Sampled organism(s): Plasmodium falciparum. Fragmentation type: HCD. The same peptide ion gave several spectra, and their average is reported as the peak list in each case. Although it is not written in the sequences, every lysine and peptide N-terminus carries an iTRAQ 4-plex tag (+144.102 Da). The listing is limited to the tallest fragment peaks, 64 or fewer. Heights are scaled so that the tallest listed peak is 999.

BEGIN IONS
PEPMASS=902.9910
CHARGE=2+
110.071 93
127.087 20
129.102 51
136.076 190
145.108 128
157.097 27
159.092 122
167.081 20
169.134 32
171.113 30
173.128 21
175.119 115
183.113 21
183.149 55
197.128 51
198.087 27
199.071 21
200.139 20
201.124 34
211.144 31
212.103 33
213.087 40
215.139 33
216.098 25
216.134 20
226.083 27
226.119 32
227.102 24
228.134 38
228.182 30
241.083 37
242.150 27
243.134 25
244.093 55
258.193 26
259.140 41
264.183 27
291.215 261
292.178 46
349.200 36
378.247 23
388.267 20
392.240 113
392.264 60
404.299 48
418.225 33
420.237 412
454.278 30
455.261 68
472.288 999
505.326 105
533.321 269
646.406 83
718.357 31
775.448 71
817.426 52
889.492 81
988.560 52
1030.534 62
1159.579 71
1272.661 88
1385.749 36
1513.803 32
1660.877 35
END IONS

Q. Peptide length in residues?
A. 15 residues.

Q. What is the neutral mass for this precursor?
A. The m/z less the proton mass (1.00728), all multiplied by 2, is 1803.967 Da.

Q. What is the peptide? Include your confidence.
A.
1. FGAILENVVMDPVTR	very strong, 99%

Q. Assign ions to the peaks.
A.
m/z 145.108: cleaved tag
m/z 169.134: int PV-CO
m/z 173.128: int VT-CO
m/z 175.119: y1
m/z 183.113: int VT-H2O
m/z 197.128: int PV
m/z 201.124: int VT
m/z 213.087: int DP
m/z 215.139: int LE-CO
m/z 216.098: int EN-CO
m/z 226.083: int EN-H2O
m/z 242.150: int GAI
m/z 243.134: int LE
m/z 244.093: int EN
m/z 259.140: y2-NH3
m/z 264.183: a1
m/z 292.178: b1
m/z 349.200: b2
m/z 392.240: a3
m/z 420.237: b3
m/z 454.278: y4-H2O
m/z 455.261: y4-NH3
m/z 472.288: y4
m/z 505.326: a4
m/z 533.321: b4
m/z 646.406: b5
m/z 718.357: y6
m/z 775.448: b6
m/z 817.426: y7
m/z 889.492: b7
m/z 988.560: b8
m/z 1030.534: y9
m/z 1159.579: y10
m/z 1272.661: y11
m/z 1385.749: y12
m/z 1513.803: y14